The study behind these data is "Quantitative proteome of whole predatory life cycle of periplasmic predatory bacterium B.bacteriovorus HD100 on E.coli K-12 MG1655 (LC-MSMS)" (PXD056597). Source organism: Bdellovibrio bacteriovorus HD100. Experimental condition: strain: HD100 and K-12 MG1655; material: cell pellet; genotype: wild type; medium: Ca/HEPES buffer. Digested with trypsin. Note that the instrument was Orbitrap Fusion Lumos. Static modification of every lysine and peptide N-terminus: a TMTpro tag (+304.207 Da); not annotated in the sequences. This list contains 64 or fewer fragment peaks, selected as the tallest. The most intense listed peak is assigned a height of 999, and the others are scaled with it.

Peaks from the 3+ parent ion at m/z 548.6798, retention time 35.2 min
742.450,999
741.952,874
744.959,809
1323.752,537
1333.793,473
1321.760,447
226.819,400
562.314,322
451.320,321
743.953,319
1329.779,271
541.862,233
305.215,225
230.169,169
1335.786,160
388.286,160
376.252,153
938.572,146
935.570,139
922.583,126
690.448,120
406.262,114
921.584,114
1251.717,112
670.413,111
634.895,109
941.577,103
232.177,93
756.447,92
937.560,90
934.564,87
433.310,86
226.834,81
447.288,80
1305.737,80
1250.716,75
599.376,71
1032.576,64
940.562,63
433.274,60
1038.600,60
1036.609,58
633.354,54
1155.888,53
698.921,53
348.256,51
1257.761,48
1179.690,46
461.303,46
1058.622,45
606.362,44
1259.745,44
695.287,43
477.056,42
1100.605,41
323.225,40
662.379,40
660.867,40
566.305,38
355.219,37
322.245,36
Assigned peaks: 305.215: tag ion, 348.256: a1, 376.252: b1, 433.310: y1-H2O, 447.288: b2, 451.320: y1, 541.862: y4(2+), 562.314: b3, 599.376: y5(2+), 633.354: b4, 634.895: y6(2+)
Peptide: AADAQKK (0.90)
Monoisotopic mass: 1643.0188 Da
Matched intensity: 17%
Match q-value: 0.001
Protein: Cell morphology protein (Bd2392, Q6MKJ6)
Position in protein: 233-239
Residues whose order the peaks leave open: Q5-K6